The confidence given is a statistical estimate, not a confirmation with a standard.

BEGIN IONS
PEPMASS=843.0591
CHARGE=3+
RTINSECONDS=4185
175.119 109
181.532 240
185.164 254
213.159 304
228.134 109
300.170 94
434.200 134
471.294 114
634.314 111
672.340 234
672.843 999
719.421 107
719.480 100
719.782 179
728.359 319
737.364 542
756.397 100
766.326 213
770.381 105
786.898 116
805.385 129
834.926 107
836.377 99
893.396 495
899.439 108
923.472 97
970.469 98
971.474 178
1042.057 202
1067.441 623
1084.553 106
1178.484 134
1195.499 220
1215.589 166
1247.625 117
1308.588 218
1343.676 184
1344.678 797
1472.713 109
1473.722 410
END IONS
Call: VMEMFQPSAVVLQC[Propionamide]GSDSLSGDR
Est. probability: 40%
Close rivals: none close
Observed mass: 2526.155 Da
Annotated peaks: y10 at 1067.441, y9 at 893.396, y11 at 1195.499, y12 at 1308.588, b6 at 766.326, y11-NH3 at 1178.484, y4 at 434.200, y6 at 634.314, y1 at 175.119, y8 at 836.377

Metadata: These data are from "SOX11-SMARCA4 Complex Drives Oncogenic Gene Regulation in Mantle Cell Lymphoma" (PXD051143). The sample analysed here came from Homo sapiens. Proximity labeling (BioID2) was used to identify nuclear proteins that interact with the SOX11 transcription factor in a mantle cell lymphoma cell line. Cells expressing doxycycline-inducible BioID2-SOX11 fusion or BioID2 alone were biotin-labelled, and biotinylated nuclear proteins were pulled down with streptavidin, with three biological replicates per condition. Digested with trypsin. Instrument and fragmentation method: Orbitrap Fusion Lumos, HCD.